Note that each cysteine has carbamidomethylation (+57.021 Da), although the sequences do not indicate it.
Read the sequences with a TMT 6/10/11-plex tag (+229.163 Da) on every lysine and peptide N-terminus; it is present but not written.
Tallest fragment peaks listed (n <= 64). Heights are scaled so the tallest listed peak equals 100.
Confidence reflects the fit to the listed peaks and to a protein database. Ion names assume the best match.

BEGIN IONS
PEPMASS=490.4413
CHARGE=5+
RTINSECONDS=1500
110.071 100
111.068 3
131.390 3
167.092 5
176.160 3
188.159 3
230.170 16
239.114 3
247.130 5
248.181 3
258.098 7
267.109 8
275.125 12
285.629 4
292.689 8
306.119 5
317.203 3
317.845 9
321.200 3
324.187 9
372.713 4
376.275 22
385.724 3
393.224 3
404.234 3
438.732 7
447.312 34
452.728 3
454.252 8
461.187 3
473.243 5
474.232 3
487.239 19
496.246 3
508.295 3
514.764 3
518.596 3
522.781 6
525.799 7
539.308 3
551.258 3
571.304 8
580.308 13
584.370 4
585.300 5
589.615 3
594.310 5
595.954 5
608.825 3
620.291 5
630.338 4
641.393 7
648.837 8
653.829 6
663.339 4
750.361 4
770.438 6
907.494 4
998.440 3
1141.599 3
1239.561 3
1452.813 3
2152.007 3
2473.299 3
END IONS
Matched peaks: 376.28 -> y1 | 447.31 -> y2 | 584.37 -> y3 | 292.69 -> y3²⁺ | 641.39 -> y4 | 321.20 -> y4²⁺ | 770.44 -> y5 | 385.72 -> y5²⁺ | 907.49 -> y6 | 454.25 -> y6²⁺ | 522.78 -> y7²⁺ | 317.20 -> b1 | 404.23 -> b2 | 324.19 -> b4²⁺ | 372.71 -> b5²⁺ | 452.73 -> b6²⁺ | 630.34 -> b4-NH3 | 487.24 -> b7-H3PO4²⁺ | 585.30 -> b9-H3PO4²⁺ | 653.83 -> b10-H3PO4²⁺ | 239.11 -> internal-HE-CO | 247.13 -> internal-HH-CO | 267.11 -> internal-HE | 275.13 -> internal-HH | 461.19 -> internal-HHEG | 110.07 -> imm H | 230.17 -> tag ion
Rank 1: SSSRPCS(+79.97)PVHHHEGHAK
Estimated probability: 0.99
Chemical formula: C94[13C]8H161N32[15N]2O32PS | Cleavages seen: 12 of 16 | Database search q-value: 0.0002 | Measured neutral mass: 2447.170 Da | Order not fixed by the main ion series: S3-R4, S7-H10

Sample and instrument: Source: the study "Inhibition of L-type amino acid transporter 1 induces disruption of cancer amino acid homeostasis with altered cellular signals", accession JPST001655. The sample under study is from Homo sapiens. The sample: material: biliary tract cancer cells; strain: KKU-213; time: 30 min; extract: Fe(III)-IMAC phosphopeptide enrichment. The protease used was trypsin. Mass spectrometer: Q Exactive.